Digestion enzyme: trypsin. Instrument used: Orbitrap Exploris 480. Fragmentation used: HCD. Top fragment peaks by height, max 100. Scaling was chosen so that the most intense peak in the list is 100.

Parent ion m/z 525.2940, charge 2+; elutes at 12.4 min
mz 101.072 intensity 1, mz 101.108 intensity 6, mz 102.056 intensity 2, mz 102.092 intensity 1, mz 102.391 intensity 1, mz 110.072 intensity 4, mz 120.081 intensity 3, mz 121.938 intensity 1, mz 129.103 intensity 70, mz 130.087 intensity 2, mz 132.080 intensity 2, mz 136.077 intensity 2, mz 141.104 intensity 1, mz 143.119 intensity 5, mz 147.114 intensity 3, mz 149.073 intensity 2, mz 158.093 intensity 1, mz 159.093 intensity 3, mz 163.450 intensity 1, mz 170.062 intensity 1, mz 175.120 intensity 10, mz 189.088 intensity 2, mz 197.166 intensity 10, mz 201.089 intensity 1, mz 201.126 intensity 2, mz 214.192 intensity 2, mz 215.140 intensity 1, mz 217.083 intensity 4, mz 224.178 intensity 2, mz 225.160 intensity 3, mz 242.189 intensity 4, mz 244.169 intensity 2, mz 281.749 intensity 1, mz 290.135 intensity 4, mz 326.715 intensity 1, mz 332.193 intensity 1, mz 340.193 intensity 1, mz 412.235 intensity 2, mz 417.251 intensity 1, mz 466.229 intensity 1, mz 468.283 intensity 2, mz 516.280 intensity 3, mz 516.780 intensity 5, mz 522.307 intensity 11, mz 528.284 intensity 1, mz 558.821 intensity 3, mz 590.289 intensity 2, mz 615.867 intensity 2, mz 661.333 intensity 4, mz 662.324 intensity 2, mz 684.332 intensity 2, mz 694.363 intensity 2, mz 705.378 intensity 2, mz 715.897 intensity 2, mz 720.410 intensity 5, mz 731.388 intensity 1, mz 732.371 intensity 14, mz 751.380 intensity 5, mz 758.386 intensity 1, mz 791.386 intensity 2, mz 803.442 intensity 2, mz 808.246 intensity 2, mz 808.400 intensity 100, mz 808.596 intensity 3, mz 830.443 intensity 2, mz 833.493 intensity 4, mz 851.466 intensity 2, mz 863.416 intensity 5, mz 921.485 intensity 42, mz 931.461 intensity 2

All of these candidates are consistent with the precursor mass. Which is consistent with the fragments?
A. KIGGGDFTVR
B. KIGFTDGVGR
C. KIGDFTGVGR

It's A: KIGGGDFTVR. Tally of matched b and y ions: 8 for A, 5 for B and 5 for C.

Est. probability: 99%
Peak assignments: y1 at 175.120 | y4 at 522.307 | y6 at 694.363 | y7 at 751.380 | y8 at 808.400 | y9 at 921.485 | b2 at 242.189 | b6 at 528.284 | y1-NH3 at 158.093 | y8-NH3 at 791.386 | b2-H2O at 224.178 | b2-NH3 at 225.160 | b8-H2O at 758.386 | a1 at 101.108 | a2 at 214.192 | precursor-NH3++ at 516.780 | TV internal at 201.126 | imm(F) at 120.081